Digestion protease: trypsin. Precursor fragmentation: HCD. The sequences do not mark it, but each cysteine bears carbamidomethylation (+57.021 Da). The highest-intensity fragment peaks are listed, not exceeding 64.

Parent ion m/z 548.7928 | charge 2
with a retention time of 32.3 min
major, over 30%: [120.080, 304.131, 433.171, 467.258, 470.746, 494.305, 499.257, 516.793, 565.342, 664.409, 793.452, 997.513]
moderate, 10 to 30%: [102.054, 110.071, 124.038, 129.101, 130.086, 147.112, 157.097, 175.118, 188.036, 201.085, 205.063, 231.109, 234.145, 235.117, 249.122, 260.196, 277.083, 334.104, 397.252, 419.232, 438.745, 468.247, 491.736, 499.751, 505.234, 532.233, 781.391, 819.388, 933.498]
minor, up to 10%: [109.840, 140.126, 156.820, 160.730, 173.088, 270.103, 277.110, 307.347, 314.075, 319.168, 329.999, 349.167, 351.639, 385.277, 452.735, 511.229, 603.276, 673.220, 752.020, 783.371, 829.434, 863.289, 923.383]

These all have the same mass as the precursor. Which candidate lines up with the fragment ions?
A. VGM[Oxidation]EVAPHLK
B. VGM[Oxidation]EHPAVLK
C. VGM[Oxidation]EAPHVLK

Answer: A

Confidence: very strong
Fragment ions:
imm E: 102.05
imm H: 110.07
a2: 129.10
y1-NH3: 130.09
y1: 147.11
b2: 157.10
int. GM[Oxidation]: 205.06
int. PH: 235.12
y2: 260.20
int. M[Oxidation]E: 277.08
b3: 304.13
int. GM[Oxidation]E: 334.10
y3: 397.25
b4: 433.17
y8-CH4SO 2+: 438.75
y9-CH4SO 2+: 467.26
y8 2+: 470.75
y4: 494.31
y9 2+: 499.26
p-CH4SO 2+: 516.79
b5: 532.23
y5: 565.34
b6: 603.28
y6: 664.41
y7: 793.45
y9: 997.51